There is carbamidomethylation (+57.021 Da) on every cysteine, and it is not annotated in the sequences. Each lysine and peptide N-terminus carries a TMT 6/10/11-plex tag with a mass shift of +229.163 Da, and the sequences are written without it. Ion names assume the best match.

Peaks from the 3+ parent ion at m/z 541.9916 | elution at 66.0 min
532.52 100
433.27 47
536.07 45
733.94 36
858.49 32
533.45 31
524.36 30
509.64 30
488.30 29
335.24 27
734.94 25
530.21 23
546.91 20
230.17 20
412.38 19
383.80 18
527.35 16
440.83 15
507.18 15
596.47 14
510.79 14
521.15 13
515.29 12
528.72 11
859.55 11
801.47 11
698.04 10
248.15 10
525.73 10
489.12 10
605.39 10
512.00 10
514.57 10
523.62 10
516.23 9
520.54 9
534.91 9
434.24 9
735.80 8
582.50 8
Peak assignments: no ion series assigned
Assignment: unassigned

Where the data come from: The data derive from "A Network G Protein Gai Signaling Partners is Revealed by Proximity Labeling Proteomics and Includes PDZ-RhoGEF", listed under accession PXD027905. The sample was obtained from Homo sapiens. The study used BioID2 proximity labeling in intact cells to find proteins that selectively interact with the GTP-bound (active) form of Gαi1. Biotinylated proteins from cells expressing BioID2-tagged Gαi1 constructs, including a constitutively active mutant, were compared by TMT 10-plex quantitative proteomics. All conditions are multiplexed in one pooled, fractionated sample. enzyme=trypsin. Spectra were acquired by CID fragmentation; the instrument was Orbitrap Fusion. Low-resolution MS/MS; allow 0.5 m/z on fragment masses.